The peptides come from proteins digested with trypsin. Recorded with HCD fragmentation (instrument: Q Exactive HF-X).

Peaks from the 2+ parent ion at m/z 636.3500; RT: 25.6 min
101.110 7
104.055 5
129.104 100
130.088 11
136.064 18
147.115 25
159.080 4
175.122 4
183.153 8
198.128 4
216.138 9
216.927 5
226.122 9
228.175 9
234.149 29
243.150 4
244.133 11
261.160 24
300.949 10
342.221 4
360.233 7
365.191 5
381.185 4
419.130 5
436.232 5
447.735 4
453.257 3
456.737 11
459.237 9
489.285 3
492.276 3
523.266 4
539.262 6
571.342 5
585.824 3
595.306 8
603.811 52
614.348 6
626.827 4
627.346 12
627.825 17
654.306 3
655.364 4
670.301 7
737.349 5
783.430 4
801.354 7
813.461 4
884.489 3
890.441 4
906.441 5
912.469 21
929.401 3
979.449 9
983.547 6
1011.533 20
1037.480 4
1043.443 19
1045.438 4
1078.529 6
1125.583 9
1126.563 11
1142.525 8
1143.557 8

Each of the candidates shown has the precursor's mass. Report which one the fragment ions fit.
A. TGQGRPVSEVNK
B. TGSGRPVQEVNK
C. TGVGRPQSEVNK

The answer is B.

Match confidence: almost certain
Peak labels: {"101.110": "imm K", "129.104": "y1-H2O", "130.088": "y1-NH3", "147.115": "y1", "159.080": "b2", "243.150": "y2-H2O", "244.133": "y2-NH3", "261.160": "y2", "342.221": "y3-H2O", "360.233": "y3", "447.735": "b9-H2O 2+", "456.737": "b9 2+", "459.237": "b5", "539.262": "b6-NH3", "585.824": "y11 2+", "627.346": "parent-H2O 2+", "655.364": "b7", "783.430": "b8", "813.461": "y7", "912.469": "b9", "983.547": "a10", "1011.533": "b10", "1125.583": "b11"}